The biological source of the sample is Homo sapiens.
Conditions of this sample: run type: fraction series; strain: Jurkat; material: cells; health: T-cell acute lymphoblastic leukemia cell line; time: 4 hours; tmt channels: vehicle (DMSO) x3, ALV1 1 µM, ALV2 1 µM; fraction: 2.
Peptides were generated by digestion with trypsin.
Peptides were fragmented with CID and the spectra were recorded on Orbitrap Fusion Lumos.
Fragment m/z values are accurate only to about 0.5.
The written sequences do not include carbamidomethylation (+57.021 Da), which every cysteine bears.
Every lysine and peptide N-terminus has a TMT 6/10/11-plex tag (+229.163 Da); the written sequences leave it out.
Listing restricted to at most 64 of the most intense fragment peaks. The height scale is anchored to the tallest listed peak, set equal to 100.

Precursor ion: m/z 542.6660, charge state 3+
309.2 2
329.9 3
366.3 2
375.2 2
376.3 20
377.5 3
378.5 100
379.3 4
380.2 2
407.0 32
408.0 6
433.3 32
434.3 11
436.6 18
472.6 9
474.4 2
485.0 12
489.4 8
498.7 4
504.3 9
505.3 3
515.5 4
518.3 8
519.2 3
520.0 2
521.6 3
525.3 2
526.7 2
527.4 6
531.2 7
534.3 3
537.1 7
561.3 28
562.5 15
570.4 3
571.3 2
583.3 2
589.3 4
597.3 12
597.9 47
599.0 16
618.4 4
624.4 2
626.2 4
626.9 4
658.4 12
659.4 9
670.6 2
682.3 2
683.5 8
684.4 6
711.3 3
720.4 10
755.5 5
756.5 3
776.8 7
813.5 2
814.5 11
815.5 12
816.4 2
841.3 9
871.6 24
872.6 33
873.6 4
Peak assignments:
378.5: y6++
433.3: y2
407.0: y7++
561.3: y4
871.6: b6
376.3: y1
436.6: b6++
658.4: y5
485.0: b7++
597.3: b10++
814.5: b5
434.3: y2 iso1
472.6: y8++
504.3: y3
683.5: b4
755.5: y6
570.4: b3
505.3: y3 iso1
Plausible peptides:
#1 NIILMGPPGAGK (near certain, 99%)
Monoisotopic mass: 1624.9740 Da
Share of listed intensity explained: 55%
Source protein: Threonine synthase-like 1 (THNSL1, Q8IYQ7)
Species: Homo sapiens
Precursor neutral mass: 1624.976 Da
Order not fixed by the main ion series: N1-I3